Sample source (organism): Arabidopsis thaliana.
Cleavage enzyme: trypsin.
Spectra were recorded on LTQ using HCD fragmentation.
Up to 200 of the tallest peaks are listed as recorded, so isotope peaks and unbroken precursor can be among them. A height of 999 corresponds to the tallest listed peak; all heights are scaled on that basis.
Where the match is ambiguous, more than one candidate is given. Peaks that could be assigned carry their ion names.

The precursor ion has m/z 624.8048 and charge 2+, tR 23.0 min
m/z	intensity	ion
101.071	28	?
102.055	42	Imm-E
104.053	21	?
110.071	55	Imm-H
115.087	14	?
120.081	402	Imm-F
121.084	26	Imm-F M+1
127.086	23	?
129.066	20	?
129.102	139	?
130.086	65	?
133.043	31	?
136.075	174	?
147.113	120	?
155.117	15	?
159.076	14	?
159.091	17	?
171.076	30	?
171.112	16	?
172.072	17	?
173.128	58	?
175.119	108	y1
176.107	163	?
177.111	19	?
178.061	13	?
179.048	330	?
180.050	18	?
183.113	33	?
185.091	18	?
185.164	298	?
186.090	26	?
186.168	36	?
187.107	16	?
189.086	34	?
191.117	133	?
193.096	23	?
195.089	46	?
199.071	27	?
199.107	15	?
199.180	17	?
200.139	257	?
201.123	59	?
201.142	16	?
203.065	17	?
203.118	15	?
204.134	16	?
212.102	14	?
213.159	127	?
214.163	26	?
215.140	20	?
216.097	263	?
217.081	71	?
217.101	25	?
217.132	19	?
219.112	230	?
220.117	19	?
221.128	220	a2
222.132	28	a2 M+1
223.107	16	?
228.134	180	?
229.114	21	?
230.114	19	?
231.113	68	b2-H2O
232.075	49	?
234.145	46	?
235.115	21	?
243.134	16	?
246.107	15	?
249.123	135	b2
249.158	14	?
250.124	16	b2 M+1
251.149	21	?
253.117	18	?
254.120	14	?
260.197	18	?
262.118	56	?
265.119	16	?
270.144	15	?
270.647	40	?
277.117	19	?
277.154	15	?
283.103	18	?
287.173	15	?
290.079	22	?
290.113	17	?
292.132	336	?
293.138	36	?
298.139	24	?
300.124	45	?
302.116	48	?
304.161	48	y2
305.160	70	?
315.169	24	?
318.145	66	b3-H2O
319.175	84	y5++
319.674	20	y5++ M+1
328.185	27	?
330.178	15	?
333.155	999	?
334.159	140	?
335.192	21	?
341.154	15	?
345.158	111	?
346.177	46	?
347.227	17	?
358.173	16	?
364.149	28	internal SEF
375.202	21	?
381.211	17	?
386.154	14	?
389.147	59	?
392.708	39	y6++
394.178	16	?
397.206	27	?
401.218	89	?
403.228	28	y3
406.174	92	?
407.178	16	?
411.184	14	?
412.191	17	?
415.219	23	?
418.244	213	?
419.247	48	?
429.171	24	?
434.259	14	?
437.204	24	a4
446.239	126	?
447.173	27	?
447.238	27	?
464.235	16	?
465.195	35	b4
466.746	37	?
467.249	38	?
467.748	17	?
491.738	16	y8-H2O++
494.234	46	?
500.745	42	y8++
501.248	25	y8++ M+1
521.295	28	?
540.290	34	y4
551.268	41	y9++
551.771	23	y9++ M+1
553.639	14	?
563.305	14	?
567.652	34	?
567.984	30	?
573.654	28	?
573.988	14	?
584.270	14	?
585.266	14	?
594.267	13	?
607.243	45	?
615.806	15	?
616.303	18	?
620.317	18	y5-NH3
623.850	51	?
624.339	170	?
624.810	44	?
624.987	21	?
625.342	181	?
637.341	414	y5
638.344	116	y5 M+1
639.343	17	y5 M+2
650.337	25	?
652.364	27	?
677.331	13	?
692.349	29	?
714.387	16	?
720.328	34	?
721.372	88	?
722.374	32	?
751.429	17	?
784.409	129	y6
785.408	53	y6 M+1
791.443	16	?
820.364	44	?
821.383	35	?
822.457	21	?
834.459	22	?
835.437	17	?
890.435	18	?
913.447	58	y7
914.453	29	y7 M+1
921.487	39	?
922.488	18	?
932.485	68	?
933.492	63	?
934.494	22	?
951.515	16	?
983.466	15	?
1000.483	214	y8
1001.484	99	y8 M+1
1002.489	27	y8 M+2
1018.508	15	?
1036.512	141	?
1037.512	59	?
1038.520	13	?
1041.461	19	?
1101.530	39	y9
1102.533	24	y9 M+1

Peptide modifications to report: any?
No modifications to list.

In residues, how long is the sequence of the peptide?
Number of residues: 10.

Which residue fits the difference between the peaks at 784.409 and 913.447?
The interval measures 129.038 and matches glutamate (E), residue mass 129.043.

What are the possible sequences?
1. FTSEFPHVER (confidence 0.99)

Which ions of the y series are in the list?
y1, y2, y3, y4, y5, y6, y7, y8 and y9.

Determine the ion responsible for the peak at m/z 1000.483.
The peak at m/z 1000.483 comes from y8, that is, the last 8 residues (SEFPHVER), charge 1+.

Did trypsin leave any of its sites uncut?
There are none.